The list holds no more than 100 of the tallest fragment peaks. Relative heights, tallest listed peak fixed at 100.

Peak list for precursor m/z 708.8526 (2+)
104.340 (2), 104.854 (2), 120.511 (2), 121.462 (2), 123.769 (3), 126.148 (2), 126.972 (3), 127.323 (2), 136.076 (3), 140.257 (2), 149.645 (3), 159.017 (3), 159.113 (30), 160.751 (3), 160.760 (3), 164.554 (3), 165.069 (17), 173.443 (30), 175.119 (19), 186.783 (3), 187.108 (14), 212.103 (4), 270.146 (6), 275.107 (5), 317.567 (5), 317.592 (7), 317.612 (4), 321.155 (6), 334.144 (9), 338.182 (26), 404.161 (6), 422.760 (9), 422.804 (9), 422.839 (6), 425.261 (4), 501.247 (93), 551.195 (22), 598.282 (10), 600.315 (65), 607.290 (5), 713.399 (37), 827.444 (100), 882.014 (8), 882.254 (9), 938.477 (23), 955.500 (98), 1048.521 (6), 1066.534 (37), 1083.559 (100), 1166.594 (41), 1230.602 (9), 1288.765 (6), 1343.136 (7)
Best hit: SVM[Oxidation]QQNLVYYR
Confidence in the match: very high, 99%
Next best: nothing close
PTMs: oxidation on M3
Molecular formula: C62H97N17O19S
Monoisotopic mass: 1415.6867 Da
Precursor error: +2.8 ppm
Explained intensity: 78%
Bonds covered: 9 of 10
Source protein: Endoplasmic reticulum protein SC65 (P3H4, Q92791)
Annotated peaks: 175.119 = y1, 338.182 = y2, 501.247 = y3, 600.315 = y4, 713.399 = y5, 827.444 = y6, 955.500 = y7, 1083.559 = y8, 1230.602 = y9, 187.108 = b2, 334.144 = b3, 321.155 = y2-NH3, 938.477 = y7-NH3, 1066.534 = y8-NH3, 1166.594 = y9-CH4SO, 607.290 = y9-NH3²⁺, 270.146 = b3-CH4SO, 159.113 = a2, 404.161 = int M[Oxidation]QQ, 136.076 = immonium Y

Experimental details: Derived from Homo sapiens. Proteolytic digestion was not part of the sample preparation. The data come from Orbitrap Fusion.